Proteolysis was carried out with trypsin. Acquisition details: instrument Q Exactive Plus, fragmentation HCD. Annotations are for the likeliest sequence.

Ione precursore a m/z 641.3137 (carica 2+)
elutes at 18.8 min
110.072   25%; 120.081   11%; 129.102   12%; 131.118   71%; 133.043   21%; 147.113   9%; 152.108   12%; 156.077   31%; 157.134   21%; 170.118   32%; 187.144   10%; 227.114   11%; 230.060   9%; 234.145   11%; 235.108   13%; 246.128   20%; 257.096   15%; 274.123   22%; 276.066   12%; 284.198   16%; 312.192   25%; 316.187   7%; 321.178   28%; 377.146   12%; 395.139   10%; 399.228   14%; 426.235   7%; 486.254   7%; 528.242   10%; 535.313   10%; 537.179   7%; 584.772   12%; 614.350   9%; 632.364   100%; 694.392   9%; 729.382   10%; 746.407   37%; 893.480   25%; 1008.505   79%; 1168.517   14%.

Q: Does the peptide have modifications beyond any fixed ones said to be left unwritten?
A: Yes, modified as follows: carbamidomethylation on C2 and hydroxyisobutyrylation on K7.

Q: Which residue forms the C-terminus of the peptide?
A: Lysine, symbol K.

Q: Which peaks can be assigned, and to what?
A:
120.081	immonium F
129.102	y1-H2O
133.043	immonium C(cam)
147.113	y1
234.145	y2
246.128	a2
274.123	b2
276.066	internal C(cam)D
284.198	internal PK(hib)-CO
312.192	internal PK(hib)
321.178	y3
377.146	internal DFN
399.228	internal PK(hib)S
426.235	internal NPK(hib)
486.254	internal PK(hib)SS
535.313	y4
537.179	internal C(cam)DFN
584.772	y9^2
614.350	y5-H2O
632.364	y5
729.382	y6-NH3
746.407	y6
893.480	y7
1008.505	y8

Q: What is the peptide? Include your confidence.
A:
- LC(cam)DFNPK(hib)SSK | strong

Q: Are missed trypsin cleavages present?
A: There are none.

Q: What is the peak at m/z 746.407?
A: m/z 746.407 is y6: the last 6 residues (NPKSSK), charge 1+.

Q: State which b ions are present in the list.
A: b2.